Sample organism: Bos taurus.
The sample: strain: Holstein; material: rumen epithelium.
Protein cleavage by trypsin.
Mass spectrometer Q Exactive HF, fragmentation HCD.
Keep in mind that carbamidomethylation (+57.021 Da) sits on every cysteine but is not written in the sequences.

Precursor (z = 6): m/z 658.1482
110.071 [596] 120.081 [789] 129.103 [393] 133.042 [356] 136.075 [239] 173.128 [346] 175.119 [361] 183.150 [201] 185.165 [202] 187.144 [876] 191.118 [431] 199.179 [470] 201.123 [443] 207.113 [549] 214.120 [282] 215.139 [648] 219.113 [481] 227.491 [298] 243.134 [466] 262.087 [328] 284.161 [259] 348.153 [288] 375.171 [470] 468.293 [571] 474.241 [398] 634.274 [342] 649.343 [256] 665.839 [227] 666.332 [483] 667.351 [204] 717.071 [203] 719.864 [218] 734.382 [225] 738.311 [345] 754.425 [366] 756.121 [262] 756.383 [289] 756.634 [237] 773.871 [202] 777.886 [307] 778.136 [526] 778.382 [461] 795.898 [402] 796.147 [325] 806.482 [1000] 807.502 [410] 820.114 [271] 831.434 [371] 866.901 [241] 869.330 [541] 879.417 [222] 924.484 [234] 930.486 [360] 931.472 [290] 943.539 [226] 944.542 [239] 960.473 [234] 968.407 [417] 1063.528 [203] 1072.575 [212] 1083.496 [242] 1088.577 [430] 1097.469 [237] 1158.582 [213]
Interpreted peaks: imm H at 110.071, imm F at 120.081, imm C(cam) at 133.042, y(1) at 175.119, b(2) at 262.087, b(3) at 375.171, y(4) at 468.293, b(4) at 474.241, b(5) at 634.274, y(11)++ at 667.351, y(7) at 806.482, y(8) at 943.539, y(8) iso1 at 944.542
Peptide call: TCLVCMASFCQEHLRPHLDSPAFQDHPLQPPVR [strong, 90%]
Elemental formula: C171H263N51O49S4
Monoisotopic mass: 3942.8539 Da
Error: -2.1 ppm
Intensity explained: 25%
Backbone bonds with an ion: 9 of 32
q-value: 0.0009
Order not fixed by the main ion series: T1-C2, M6-A22, F23-D25, P27-Q29, P30-V32